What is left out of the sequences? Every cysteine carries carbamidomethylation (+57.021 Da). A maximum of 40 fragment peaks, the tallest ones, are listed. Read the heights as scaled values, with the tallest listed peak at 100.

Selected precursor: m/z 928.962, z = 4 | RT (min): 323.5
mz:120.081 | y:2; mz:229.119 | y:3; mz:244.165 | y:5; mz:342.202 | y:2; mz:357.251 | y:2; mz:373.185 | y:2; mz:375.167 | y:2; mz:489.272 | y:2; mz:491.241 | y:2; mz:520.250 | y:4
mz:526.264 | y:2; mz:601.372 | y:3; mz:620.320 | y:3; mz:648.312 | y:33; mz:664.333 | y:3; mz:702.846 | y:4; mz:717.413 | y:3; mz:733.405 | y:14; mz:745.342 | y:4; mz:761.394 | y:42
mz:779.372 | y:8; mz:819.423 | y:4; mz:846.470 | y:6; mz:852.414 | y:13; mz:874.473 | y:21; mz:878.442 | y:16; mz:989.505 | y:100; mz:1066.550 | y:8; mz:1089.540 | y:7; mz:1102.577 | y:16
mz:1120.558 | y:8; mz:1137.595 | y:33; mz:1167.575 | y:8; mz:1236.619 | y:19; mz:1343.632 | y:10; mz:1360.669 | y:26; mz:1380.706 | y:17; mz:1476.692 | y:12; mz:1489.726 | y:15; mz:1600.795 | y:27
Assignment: RSEFQLIDLSDDGFCTLLLENGETKDDLMLPK
P(correct): 90%
Modified residues: only the fixed ones
Molecular formula: C161H258N40O56S2
Intensity explained: 59%
Backbone bonds with an ion: 13 of 31
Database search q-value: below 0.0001
From protein: Eukaryotic translation initiation factor 5A (BN1205_000540, A0A0F7V824)
Species: Toxoplasma gondii
Neutral mass: 3711.819 Da
Fragment annotation: 120.081 F immonium; 229.119 int ID; 244.165 y2; 342.202 int LID; 357.251 y3; 373.185 b3; 375.167 int CTL; 520.250 b4; 601.372 y5; 648.312 b5; 761.394 b6; 874.473 b7; 989.505 b8; 1102.577 b9; 1343.632 y12-NH3; 1360.669 y12; 1476.692 b13; 1489.726 y13

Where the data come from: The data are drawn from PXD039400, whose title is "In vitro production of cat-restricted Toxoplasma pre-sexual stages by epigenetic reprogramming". The study's record names Homo sapiens and Toxoplasma gondii RH. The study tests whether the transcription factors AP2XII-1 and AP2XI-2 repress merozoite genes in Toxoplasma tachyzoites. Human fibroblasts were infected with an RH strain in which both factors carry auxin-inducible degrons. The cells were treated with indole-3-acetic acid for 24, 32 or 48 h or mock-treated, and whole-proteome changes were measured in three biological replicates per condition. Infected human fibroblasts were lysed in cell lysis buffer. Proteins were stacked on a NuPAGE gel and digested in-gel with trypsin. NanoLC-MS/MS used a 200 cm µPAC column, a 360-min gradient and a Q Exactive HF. Sample conditions: strain: RH AP2XII-1 mAID / AP2XI-2 mAID; material: infected human foreskin fibroblast cells; genotype: AP2XII-1 and AP2XI-2 conditional double knockdown (auxin-inducible degron); treatment: indole-3-acetic acid (AP2 depletion); time: 48 h; medium: DMEM with 10% fetal bovine serum. Proteins were cut into peptides with trypsin. Spectrometer: Q Exactive HF.